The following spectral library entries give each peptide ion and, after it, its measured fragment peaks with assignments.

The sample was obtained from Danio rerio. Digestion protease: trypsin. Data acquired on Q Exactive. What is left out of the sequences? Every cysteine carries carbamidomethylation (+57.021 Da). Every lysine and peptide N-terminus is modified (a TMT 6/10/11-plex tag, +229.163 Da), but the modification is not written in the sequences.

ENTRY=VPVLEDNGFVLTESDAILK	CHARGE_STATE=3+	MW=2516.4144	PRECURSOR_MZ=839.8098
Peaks
110.072 13
120.081 77 imm. F
136.076 12
180.990 13
230.170 62 intact tag
329.239 41 b(1)
376.276 69 y(1)
489.360 100 y(2)
525.361 21 b(3)
527.293 43
599.680 14
602.444 43 y(3)
638.444 41 b(4)
645.876 19
673.483 19 y(4)
767.484 19 b(5)
875.539 23 y(6)
882.510 40 b(6)
1053.577 63 b(8)
1200.647 22 b(9)
1218.709 15 y(9)
Confidence in the match: very high, 99%

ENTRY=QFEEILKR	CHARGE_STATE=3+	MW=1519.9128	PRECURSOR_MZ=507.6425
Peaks
102.056 13 imm. E
110.072 10
120.081 12 imm. F
158.093 12 y(1)-NH3
159.092 77
173.092 14
173.150 15
175.119 82 y(1)
201.087 15
221.961 40
229.130 13
230.129 11
230.170 100 intact tag
246.156 16
283.682 11
317.204 32
358.229 18 b(1)
431.246 45
503.273 47
504.303 11
505.298 36 b(2)
515.354 14 y(2)-NH3
532.294 39
589.316 20
605.346 17
615.332 48
632.317 45
633.340 46
634.344 64 b(3)
676.384 39
683.404 16
703.350 58
704.380 60
763.385 33 b(4)
817.459 12
876.476 13 b(5)
Confidence in the match: very high, 99%

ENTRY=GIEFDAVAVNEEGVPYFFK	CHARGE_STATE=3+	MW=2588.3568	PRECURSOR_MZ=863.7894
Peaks
230.171 20 intact tag
233.129 46
332.773 11
349.206 11
349.690 11
376.276 17 y(1)
516.784 14
523.345 38 y(2)
529.319 34 b(3)
670.413 40 y(3)
791.415 100 b(5)
833.479 13 y(4)
930.527 88 y(5)
961.522 55 b(7)
1032.558 72 b(8)
1131.626 15 b(9)
2501.294 17
Confidence in the match: very high, 99%